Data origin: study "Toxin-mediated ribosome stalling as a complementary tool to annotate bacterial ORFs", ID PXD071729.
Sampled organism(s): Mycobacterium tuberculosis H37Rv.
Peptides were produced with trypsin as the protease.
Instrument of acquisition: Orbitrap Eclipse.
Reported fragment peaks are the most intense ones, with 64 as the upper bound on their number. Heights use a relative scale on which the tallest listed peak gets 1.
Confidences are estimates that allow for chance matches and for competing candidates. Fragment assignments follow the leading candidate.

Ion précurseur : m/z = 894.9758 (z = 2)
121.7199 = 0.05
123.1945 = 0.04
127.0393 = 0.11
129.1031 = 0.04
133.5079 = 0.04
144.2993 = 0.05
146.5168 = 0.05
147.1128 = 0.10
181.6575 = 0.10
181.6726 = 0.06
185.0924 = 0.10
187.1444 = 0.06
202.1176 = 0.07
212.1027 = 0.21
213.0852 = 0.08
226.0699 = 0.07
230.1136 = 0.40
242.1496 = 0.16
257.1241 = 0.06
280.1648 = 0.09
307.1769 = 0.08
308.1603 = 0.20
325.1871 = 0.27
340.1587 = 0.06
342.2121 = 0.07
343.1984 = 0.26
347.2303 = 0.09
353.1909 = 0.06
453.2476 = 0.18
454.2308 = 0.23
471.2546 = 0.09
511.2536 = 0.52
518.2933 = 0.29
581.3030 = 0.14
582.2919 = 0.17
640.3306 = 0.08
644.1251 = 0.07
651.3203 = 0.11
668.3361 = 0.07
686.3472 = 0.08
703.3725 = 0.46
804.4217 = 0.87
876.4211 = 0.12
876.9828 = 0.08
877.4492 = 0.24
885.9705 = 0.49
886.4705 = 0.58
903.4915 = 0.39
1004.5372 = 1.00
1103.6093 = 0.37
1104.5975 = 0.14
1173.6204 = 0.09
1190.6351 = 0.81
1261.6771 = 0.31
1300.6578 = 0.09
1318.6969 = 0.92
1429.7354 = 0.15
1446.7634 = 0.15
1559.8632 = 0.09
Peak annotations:
mz,ion
129.10,y1-18
147.11,y1
202.12,a2
212.10,b2-18
213.09,b2-17
230.11,b2
242.15,int. LQ
257.12,int. QGA
325.19,b3-18
343.20,b3
347.23,y3
453.25,b4-18
454.23,b4-17
471.25,b4
511.25,b5-17
518.29,y5
581.30,b6-18
582.29,b6-17
668.34,b7-18
686.35,b7
703.37,y7
804.42,y8
885.97,precursor-18^2
886.47,b9
903.49,y9
1004.54,y10
1103.61,y11
1173.62,y12-17
1190.64,y12
1261.68,y13
1318.70,y14
1429.74,y15-17
1446.76,y15
Putative peptide: QTLQGASVTVTGQGNSLK - confident, 99%
Modifications: none
Formula: C74H129N23O28
Calculated monoisotopic mass: 1787.9377 Da
Backbone bonds with an ion: 13 of 17
Species: Mycobacterium tuberculosis